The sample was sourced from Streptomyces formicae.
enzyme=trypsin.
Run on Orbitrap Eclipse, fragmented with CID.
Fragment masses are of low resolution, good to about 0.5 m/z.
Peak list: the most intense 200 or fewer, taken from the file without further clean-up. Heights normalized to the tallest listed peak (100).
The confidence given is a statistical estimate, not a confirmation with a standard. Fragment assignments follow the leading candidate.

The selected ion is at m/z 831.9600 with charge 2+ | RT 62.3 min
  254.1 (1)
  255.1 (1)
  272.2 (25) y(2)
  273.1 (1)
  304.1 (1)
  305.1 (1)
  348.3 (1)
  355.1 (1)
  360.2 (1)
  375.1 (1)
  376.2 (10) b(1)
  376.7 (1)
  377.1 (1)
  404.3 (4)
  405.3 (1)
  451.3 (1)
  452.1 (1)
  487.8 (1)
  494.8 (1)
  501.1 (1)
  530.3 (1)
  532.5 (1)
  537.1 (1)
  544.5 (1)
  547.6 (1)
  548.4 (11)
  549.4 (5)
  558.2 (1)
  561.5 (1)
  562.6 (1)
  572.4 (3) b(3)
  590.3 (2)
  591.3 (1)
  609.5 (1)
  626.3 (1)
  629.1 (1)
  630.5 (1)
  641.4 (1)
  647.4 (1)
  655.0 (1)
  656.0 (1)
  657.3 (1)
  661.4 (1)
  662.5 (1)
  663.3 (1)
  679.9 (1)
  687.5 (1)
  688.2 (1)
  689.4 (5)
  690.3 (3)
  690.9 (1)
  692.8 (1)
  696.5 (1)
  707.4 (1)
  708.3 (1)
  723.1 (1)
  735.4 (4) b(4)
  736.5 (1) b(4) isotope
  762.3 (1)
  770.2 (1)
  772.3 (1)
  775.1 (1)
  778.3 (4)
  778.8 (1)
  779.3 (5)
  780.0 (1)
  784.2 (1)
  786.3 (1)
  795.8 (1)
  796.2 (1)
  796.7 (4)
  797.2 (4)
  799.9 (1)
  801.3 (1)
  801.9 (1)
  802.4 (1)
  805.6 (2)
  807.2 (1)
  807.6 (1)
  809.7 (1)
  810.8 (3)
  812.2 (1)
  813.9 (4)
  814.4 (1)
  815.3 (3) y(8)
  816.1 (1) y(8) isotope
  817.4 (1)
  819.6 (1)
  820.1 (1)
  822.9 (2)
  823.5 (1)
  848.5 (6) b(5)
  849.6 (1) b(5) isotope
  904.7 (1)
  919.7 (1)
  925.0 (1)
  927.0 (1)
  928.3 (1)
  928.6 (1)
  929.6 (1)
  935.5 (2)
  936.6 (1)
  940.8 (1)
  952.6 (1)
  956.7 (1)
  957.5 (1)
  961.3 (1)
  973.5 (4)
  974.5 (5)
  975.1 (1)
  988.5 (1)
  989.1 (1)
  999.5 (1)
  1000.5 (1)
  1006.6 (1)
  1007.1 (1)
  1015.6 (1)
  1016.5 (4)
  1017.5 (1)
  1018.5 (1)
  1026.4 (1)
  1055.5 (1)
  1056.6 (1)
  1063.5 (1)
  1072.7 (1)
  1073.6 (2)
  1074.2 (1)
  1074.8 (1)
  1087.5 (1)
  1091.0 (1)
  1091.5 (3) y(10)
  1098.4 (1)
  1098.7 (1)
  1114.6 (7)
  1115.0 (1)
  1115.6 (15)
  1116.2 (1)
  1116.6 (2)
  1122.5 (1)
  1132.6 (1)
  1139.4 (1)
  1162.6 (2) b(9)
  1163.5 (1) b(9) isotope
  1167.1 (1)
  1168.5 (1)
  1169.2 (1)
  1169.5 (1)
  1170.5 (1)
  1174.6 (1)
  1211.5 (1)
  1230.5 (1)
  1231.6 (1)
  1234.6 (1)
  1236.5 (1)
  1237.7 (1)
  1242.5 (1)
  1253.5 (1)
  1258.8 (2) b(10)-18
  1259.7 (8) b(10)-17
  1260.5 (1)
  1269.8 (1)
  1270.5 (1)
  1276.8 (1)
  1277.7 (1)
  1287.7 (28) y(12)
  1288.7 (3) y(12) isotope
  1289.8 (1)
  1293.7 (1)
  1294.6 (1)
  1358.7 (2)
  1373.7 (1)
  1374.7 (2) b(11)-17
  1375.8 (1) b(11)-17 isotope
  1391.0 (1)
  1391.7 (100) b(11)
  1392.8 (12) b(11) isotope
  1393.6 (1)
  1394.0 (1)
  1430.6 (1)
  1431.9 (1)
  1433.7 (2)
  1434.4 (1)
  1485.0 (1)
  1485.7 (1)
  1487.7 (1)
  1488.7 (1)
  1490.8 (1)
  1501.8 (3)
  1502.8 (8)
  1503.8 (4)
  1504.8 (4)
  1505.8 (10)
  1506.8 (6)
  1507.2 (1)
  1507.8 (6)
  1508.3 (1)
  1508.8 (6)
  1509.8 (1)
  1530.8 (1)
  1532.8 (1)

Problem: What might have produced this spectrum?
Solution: [+304.2071]-APVYISAGVNDPR (99%)